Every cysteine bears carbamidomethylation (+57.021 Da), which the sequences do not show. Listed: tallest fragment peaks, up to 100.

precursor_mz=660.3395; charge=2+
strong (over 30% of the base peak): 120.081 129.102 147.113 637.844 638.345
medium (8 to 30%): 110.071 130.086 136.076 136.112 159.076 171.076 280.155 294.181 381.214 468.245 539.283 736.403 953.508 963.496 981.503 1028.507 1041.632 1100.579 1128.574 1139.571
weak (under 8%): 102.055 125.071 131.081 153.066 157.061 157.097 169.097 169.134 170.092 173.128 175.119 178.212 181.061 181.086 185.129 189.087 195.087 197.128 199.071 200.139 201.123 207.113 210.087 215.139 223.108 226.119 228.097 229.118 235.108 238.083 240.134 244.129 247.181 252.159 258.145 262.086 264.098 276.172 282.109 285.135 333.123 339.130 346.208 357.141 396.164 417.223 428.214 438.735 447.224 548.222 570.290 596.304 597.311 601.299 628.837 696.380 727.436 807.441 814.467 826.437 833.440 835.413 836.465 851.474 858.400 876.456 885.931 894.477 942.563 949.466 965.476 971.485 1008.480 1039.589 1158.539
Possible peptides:
- KELGIGEN(deam)PSFK: moderate
- KELGIGENPSFK isolated at M+1: very weak
Fragment annotation under the best match:
102.06  imm E
120.08  imm F
129.10  y1-18
130.09  y1-17
147.11  y1
240.13  b2-18
258.15  b2
276.17  y2-18
294.18  y2
381.21  y3
596.30  y11^2+
949.47  y9

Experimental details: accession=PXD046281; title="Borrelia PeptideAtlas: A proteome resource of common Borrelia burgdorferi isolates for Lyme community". Sample: Borreliella burgdorferi. Sample details: run type: fraction series; strain: B31-5A4; extract: total proteome, high pH reversed-phase fractionation; fraction: fraction 9.